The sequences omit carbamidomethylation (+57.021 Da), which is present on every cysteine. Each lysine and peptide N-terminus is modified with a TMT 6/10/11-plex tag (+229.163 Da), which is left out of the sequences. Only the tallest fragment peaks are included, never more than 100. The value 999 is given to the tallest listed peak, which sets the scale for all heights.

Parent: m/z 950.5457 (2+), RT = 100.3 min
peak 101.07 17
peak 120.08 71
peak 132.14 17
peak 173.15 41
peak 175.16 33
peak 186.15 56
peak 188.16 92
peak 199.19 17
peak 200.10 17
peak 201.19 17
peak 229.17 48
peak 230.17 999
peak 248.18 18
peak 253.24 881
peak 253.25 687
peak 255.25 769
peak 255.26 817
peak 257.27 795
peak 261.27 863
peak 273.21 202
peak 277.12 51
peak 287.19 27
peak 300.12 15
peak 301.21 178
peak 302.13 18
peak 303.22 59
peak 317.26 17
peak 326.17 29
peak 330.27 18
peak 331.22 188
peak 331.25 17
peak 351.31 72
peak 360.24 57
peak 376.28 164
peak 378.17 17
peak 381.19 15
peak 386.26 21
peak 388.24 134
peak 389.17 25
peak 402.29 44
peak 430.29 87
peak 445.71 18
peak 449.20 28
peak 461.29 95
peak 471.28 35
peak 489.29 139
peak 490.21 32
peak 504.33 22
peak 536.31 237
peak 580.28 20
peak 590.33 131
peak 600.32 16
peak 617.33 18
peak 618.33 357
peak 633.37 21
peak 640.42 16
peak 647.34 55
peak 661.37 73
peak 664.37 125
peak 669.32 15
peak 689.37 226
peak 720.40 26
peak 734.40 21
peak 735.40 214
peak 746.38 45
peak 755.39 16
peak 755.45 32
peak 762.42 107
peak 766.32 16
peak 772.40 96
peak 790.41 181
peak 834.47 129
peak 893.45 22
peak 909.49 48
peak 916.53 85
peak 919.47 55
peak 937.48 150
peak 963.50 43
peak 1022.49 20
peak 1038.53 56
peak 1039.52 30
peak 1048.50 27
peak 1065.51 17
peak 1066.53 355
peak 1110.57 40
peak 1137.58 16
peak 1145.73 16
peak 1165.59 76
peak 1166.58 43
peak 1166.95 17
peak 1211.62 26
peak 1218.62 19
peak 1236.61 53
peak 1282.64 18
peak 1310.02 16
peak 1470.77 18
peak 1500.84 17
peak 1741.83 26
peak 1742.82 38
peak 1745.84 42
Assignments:
101.07 imm. Q
230.17 whole tag
303.22 a(1)
331.22 b(1)
376.28 y(1)
402.29 a(2)
430.29 b(2)
504.33 y(2)
633.37 y(3)
640.42 b(4)
720.40 y(4)
755.45 b(5)
916.53 y(6)
1470.77 y(11)
Likeliest peptide: TVPLDTQPVSEQK 90%
Molecular formula: C78[13C]8H144N18[15N]2O27 | Bonds covered: 9 of 12 | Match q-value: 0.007 | Species: Mytilus galloprovincialis | Observed mass: 1899.077 Da | Order taken from the database: P3-L4, T6-Q7, P8-V9

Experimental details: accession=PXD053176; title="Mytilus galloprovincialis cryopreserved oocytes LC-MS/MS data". Sample organism: Mytilus galloprovincialis. Experimental condition: material: oocytes; multiplexed conditions: seawater control, DMSO 1.5 M, ethylene glycol 1.5 M, each cryoprotectant with flash freezing or monitored slow freezing; fraction: 4. Protein digestion was performed with trypsin. MS used: LTQ Orbitrap Elite.